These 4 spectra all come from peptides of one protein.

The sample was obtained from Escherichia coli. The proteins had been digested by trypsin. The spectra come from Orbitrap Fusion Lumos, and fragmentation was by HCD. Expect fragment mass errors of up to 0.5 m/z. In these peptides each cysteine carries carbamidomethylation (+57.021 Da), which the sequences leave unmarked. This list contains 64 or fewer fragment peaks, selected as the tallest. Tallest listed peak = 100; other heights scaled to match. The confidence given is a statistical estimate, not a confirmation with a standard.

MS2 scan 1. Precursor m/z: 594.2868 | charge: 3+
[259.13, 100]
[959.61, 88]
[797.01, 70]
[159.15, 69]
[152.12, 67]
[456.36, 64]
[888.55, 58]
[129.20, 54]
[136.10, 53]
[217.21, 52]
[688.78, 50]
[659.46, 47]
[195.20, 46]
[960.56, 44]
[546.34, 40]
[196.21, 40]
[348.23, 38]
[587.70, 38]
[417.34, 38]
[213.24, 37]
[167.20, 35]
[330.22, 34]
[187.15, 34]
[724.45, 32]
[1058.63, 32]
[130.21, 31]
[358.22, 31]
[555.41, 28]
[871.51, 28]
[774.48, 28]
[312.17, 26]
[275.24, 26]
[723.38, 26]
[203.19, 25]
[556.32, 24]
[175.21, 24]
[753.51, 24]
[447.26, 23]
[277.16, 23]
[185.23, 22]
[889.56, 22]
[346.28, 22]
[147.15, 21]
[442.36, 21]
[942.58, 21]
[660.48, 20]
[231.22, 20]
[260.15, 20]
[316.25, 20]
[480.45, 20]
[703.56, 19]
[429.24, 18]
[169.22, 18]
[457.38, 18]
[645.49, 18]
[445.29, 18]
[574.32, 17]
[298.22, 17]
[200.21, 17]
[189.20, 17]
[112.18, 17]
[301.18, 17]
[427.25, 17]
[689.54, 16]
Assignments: 147.15 = y1, 275.24 = y2, 346.28 = y3, 417.34 = y4, 546.34 = y5, 659.46 = y6, 330.22 = y6 2+, 774.48 = y7, 888.55 = y8, 959.61 = y9, 480.45 = y9 2+, 1058.63 = y10, 703.56 = y13 2+, 277.16 = b2, 723.38 = b6, 447.26 = b8 2+, 129.20 = y1-H2O, 871.51 = y8-NH3, 942.58 = y9-NH3, 259.13 = b2-H2O, 358.22 = b3-H2O, 574.32 = b5-H2O, 348.23 = a3, 660.48 = y6 isotope, 889.56 = y8 isotope, 960.56 = y9 isotope
Proposed sequence: EM[Oxidation]VSEMVANDLEAAKK [0.99]

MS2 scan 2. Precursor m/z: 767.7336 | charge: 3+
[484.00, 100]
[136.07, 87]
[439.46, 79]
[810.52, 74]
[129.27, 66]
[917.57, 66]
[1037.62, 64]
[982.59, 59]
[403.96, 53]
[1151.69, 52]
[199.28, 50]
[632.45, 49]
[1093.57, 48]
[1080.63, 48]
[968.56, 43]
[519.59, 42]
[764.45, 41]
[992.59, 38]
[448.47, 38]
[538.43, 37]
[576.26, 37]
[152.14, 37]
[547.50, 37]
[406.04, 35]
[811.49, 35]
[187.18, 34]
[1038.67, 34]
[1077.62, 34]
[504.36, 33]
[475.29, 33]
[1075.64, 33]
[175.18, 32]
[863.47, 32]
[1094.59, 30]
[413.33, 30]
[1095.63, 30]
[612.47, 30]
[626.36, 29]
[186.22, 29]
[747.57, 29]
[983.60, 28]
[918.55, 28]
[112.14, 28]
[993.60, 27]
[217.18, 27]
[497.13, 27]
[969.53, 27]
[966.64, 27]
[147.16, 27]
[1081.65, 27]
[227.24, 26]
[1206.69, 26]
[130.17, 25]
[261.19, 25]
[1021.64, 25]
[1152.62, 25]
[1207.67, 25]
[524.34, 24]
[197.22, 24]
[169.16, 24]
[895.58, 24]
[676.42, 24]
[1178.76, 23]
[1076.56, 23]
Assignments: 147.16 = y1, 413.33 = y3, 612.47 = y5, 810.52 = y7, 982.59 = y9, 403.96 = y11 3+, 764.45 = b6, 863.47 = b7, 992.59 = b8, 497.13 = b8 2+, 1093.57 = b9, 547.50 = b9 2+, 1206.69 = b10, 676.42 = b18 3+, 136.07 = imm(Y), 811.49 = y7 isotope, 983.60 = y9 isotope, 993.60 = b8 isotope, 1094.59 = b9 isotope
Proposed sequence: YFRPAEVETLLGDPTKAHEK [0.99]

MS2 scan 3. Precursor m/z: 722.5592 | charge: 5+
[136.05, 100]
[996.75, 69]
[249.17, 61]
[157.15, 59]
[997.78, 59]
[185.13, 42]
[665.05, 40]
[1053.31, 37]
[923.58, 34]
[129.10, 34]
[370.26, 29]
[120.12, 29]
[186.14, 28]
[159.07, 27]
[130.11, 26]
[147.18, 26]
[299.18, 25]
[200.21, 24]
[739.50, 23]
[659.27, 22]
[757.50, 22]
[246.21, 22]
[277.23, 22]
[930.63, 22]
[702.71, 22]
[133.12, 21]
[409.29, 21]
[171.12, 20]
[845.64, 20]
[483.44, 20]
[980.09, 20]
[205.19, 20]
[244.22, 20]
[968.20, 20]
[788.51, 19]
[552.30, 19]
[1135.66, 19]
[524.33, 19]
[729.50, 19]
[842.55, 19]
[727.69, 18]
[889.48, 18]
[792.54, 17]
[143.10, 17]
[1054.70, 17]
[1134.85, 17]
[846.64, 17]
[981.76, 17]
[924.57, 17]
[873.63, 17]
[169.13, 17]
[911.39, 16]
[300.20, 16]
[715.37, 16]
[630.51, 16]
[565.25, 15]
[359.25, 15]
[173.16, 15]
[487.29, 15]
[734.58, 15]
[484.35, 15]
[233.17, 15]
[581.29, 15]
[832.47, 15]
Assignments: 147.18 = y1, 246.21 = y2, 409.29 = y3, 205.19 = y3 2+, 524.33 = y4, 552.30 = y9 2+, 845.64 = y14 2+, 968.20 = y16 2+, 996.75 = y17 2+, 665.05 = y17 3+, 1053.31 = y18 2+, 702.71 = y18 3+, 1134.85 = y19 2+, 185.13 = b2, 370.26 = b4, 483.44 = b5, 739.50 = b8, 129.10 = y1-H2O, 157.15 = a2, 136.05 = imm(Y), 159.07 = imm(W)
Proposed sequence: AIANIAQGLESCLYLGNMDSLRDWGHAKDYVK [0.99]

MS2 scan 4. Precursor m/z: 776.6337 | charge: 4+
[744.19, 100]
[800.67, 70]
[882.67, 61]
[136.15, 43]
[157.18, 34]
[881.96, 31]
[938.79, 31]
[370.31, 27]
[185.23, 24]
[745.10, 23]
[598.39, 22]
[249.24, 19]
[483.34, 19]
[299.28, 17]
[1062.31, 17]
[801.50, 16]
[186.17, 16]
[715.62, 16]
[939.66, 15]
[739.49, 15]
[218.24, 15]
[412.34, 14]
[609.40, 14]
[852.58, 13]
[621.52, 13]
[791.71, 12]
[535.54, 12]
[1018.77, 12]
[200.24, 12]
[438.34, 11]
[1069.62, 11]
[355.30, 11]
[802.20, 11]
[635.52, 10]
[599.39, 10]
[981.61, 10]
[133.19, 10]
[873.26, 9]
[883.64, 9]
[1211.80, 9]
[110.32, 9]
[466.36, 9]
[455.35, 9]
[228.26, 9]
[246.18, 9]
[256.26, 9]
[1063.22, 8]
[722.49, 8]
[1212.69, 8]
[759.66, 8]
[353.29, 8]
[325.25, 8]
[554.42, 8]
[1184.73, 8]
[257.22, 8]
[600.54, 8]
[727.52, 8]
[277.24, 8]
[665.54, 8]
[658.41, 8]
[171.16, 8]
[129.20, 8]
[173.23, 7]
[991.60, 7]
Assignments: 218.24 = y2, 355.30 = y3, 412.34 = y4, 598.39 = y5, 1069.62 = y9, 535.54 = y9 2+, 1184.73 = y10, 658.41 = y11 2+, 715.62 = y12 2+, 800.67 = y14 2+, 881.96 = y15 2+, 938.79 = y16 2+, 1018.77 = y17 2+, 1062.31 = y18 2+, 1211.80 = y21 2+, 185.23 = b2, 256.26 = b3, 370.31 = b4, 483.34 = b5, 554.42 = b6, 739.49 = b8, 852.58 = b9, 981.61 = b10, 129.20 = y1-H2O, 200.24 = y2-H2O, 353.29 = b4-NH3, 466.36 = b5-NH3, 665.54 = b7-NH3, 722.49 = b8-NH3, 157.18 = a2, 228.26 = a3, 455.35 = a5, 744.19 = b14-H2O 2+ or y13 2+, 136.15 = imm(Y), 599.39 = y5 isotope
Proposed sequence: AIANIAQGLESCLYLGNMDSLRDWGHAK [0.99]

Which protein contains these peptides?
GDP-mannose 4,6-dehydratase (gmd, P0AC90).

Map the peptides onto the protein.
AIANIAQGLESCLYLGNMDSLRDWGHAK (204-231), AIANIAQGLESCLYLGNMDSLRDWGHAKDYVK (204-235), YFRPAEVETLLGDPTKAHEK (311-330), EMVSEMVANDLEAAKK (341-356).

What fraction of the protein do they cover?
That is 68 of 373 residues, so 18%.